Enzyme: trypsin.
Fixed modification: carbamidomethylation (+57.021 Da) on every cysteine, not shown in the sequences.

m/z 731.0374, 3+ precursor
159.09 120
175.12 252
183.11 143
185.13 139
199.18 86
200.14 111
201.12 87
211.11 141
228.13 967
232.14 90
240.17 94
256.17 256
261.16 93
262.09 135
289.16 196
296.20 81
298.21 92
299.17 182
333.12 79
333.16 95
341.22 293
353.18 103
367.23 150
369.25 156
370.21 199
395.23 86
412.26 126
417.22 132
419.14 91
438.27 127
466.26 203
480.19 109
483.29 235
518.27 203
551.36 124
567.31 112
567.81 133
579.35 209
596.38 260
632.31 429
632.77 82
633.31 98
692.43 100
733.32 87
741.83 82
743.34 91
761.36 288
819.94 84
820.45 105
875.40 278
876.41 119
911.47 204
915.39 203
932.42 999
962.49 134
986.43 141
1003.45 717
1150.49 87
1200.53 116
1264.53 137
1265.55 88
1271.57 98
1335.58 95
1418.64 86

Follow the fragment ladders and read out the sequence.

The neutral mass calculated from the precursor m/z 731.0374 and charge 3+ is 2190.090 Da.

Beginning at water plus a proton (19.018), read the y ions from the C-terminus:
y1 175.12: +156.10 = R
y2 289.16: +114.04 = N
y3 417.22: +128.06 = Q
y4 518.27: +101.05 = T
y5 632.31: +114.04 = N
y6 761.36: +129.05 = E
y7 875.40: +114.04 = N
y8 932.42: +57.02 = G
y9 1003.45: +71.03 = A
y10 1150.49: +147.04 = M(+15.99)
y11 1264.53: +114.04 = N
y12 1335.58: +71.05 = A
What remains between the final y ion and the whole peptide (MH+)? 855.52 = residues not identified by this step

b-ion ladder, read starting at the N-terminus, from a single proton (1.007):
b2 228.13: +227.12 = a gap, perhaps A + R, or L/I + N, or Q + V
b3 341.22: +113.09 = L/I
b4 412.26: +71.04 = A
b5 483.29: +71.03 = A
b6 596.38: +113.09 = L/I

Given the precursor mass, the b ion at 596.38 and the y ion at 1335.58 break bonds that are 260.14 apart: a gap, perhaps F + L/I

What the steps support is <gap 227.12>LAAL<gap 260.14>ANM[Oxidation]AGNENTQNR; they leave the rest open. Read L as L or I.

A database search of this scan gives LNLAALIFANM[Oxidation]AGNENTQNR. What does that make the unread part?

- LN: calculated 227.127, observed 227.12
- IF: calculated 260.152, observed 260.14
Calculated mass 2190.085 Da; observed 2190.090 Da.

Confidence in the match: very high
Peaks accounted for:
ion	m/z
y1	175.12
LA internal	185.13
a2	200.14
b2-NH3	211.11
b2	228.13
LAA internal	256.17
IF internal	261.16
NM[Oxidation] internal	262.09
y2	289.16
ALI internal	298.21
NLA internal	299.17
ANM[Oxidation] internal	333.12
FAN internal	333.16
b3	341.22
LAAL internal	369.25
NLAA internal	370.21
b4-NH3	395.23
b4	412.26
y3	417.22
b5-NH3	466.26
FANM[Oxidation] internal	480.19
b5	483.29
y4	518.27
b6-NH3	579.35
b6	596.38
y5	632.31
y11^2	632.77
b7-NH3	692.43
y13-NH3^2	733.32
y13^2	741.83
y6-H2O	743.34
y6	761.36
y7	875.40
y8-NH3	915.39
y8	932.42
y9-NH3	986.43
y9	1003.45
y10	1150.49
y11-CH4SO	1200.53
y11	1264.53
y12-CH4SO	1271.57
y12	1335.58
y13-CH4SO	1418.64